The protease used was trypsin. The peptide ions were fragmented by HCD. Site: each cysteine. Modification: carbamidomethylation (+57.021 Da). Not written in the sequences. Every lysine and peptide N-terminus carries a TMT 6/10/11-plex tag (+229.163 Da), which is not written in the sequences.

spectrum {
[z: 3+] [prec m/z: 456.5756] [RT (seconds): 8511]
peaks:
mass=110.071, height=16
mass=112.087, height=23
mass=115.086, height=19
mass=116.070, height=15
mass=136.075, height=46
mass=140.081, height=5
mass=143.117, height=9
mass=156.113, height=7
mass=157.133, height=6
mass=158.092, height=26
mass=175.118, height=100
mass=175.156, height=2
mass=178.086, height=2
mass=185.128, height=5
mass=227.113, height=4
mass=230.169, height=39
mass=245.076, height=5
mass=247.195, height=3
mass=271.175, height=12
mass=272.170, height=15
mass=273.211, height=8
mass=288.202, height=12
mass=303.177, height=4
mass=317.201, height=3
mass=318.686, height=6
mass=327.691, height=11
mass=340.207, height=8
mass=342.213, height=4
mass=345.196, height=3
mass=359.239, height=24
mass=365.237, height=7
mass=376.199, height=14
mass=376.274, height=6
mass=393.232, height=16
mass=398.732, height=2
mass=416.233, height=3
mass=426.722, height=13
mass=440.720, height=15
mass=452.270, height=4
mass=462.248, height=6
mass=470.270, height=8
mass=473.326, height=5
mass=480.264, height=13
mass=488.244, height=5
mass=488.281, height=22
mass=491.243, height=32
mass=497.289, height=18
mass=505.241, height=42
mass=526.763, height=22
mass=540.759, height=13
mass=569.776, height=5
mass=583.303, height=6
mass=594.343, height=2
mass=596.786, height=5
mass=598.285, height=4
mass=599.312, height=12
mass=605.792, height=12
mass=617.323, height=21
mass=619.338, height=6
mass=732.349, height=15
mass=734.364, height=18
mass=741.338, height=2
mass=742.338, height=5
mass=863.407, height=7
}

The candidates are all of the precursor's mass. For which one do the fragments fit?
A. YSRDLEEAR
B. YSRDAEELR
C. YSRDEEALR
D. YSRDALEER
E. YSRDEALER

C

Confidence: 0.99
Ion assignments: Imm-R-NH3 112.087; Imm-Y 136.075; internal AL-CO 157.133; y_1-NH3 158.092; y_1 175.118; internal AL 185.128; cleaved tag 230.169; internal DE 245.076; y_2-NH3 271.175; y_2 288.202; b_3(2+) 318.686; y_3-NH3 342.213; y_3 359.239; a_1 365.237; b_4(2+) 376.199; b_1 393.232; b_5(2+) 440.720; a_2 452.270; b_2-H2O 462.248; y_4-H2O 470.270; b_2 480.264; y_8(2+) 488.244; y_4 488.281; b_6(2+) 505.241; b_7(2+) 540.759; y_5-H2O 599.312; y_5 617.323; b_3-NH3 619.338; y_6 732.349; b_4-NH3 734.364; b_5-NH3 863.407